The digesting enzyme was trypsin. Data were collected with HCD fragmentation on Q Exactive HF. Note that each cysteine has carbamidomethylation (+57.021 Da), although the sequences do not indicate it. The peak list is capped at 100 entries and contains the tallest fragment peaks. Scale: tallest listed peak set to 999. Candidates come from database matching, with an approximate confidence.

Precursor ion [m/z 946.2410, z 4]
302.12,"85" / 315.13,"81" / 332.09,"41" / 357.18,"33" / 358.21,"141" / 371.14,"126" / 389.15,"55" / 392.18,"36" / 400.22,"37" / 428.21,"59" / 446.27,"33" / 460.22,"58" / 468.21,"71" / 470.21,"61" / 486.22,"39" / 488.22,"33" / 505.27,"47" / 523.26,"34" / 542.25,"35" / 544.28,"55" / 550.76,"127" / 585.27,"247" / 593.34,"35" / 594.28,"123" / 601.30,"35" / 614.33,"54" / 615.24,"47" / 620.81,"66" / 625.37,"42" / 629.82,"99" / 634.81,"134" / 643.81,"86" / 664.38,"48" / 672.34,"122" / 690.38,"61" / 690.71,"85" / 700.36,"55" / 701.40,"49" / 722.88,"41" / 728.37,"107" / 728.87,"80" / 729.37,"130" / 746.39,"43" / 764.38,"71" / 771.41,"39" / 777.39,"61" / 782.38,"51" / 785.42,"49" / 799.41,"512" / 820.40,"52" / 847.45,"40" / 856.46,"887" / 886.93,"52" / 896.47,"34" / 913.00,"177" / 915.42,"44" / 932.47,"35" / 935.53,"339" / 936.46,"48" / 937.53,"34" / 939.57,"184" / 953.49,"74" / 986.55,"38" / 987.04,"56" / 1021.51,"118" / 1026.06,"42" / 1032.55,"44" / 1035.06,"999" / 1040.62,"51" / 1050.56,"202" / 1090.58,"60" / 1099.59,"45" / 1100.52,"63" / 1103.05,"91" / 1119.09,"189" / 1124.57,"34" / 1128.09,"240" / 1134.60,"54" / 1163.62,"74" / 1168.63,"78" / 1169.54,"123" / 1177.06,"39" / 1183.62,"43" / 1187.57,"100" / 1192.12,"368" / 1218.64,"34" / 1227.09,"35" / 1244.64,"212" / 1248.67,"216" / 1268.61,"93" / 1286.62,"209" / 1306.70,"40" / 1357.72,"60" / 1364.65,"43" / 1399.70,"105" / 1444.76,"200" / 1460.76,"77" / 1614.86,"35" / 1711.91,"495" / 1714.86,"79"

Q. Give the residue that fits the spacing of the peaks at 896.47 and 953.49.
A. Measured gap 57.02 versus residue mass 57.02: a match to glycine (G).

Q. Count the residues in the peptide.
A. Its length is 37 residues.

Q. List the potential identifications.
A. YISHLNAPGM(ox)SVIGAGEPFLPGISIGHN(deam)GTIAFGLTR
Estimated probability: 98%
Close rivals: n/a

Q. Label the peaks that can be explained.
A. 302.12 internal PGM(ox); 315.13 internal GAGE; 358.21 internal PFL; 389.15 internal PGM(ox)S; 446.27 y4; 488.22 internal PGM(ox)SV; 542.25 b10-NH3^2; 550.76 b10^2; 585.27 b11-H2O^2; 593.34 y5; 594.28 b11^2; 601.30 internal PGM(ox)SVI; 614.33 b5; 625.37 internal PFLPGI; 634.81 b12-H2O^2; 643.81 b12^2; 664.38 y6; 690.38 y20^3; 690.71 y20^3+i; 700.36 b13^2; 722.88 y14^2; 728.37 b6; 728.87 b14^2; 729.37 b14^2+i; 764.38 b15^2; 771.41 a7; 782.38 b7-NH3; 799.41 b7; 847.45 y17-H2O^2; 856.46 y17^2; 896.47 b8; 913.00 y18^2; 935.53 y9; 936.46 b9-NH3; 953.49 b9; 1026.06 y20-H2O^2; 1032.55 y10-H2O; 1035.06 y20^2; 1050.56 y10; 1090.58 y21-H2O^2; 1099.59 y21^2; 1100.52 b10; 1119.09 y22-H2O^2; 1128.09 y22^2; 1163.62 y23^2; 1169.54 b11-H2O; 1183.62 y24-NH3^2; 1192.12 y24^2; 1244.64 y12; 1248.67 y25^2; 1268.61 b12-H2O; 1286.62 b12; 1357.72 y13; 1399.70 b13; 1444.76 y14; 1614.86 y16; 1711.91 y17